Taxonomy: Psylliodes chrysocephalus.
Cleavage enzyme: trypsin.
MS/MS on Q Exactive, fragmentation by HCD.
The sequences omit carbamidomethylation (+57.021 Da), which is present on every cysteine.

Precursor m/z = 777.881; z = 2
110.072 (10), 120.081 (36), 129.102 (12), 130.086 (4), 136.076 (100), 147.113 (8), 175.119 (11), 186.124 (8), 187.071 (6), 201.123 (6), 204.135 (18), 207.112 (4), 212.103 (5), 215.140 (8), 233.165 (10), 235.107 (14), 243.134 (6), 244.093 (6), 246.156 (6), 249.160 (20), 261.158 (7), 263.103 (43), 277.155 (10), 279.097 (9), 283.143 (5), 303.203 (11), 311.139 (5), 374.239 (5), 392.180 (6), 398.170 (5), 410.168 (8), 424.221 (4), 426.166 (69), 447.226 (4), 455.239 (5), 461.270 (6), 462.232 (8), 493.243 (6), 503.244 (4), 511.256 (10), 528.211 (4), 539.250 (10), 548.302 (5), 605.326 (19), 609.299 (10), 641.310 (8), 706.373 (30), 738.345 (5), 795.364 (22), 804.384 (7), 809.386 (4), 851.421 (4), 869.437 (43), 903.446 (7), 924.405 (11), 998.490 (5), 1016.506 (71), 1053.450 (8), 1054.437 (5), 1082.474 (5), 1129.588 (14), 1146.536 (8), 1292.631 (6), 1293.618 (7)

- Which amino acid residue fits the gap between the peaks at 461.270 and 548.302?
  Difference 87.032, in line with serine (S) (residue mass 87.032).

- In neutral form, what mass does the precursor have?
  Multiplying (m/z − 1.00728) by 2 gives a neutral mass of 1553.747 Da.

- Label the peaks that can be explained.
  120.081 (imm F); 129.102 (y1-H2O); 130.086 (y1-NH3); 136.076 (imm Y); 147.113 (y1); 186.124 (y2-H2O); 204.135 (y2); 233.165 (internal-IF-CO); 235.107 (a2); 249.160 (internal-YI-CO); 261.158 (internal-IF); 263.103 (b2); 277.155 (internal-YI); 279.097 (internal-DY); 283.143 (internal-FY-CO); 303.203 (y3); 311.139 (internal-FY); 374.239 (y4); 392.180 (internal-DYI); 398.170 (a3); 424.221 (internal-YIF); 426.166 (b3); 461.270 (y5); 511.256 (a4); 539.250 (b4); 548.302 (y6); 605.326 (y7); 706.373 (y8); 851.421 (y9-H2O); 869.437 (y9); 998.490 (y10-H2O); 1016.506 (y10); 1129.588 (y11)

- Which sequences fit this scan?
  #1 FDYIFYTGSSAVGK (confidence 99%)

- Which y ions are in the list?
  y1, y2, y3, y4, y5, y6, y7, y8, y9, y10 and y11.

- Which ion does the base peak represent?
  m/z 136.076 = imm Y; the immonium ion of tyrosine.

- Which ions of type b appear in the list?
  b2, b3 and b4.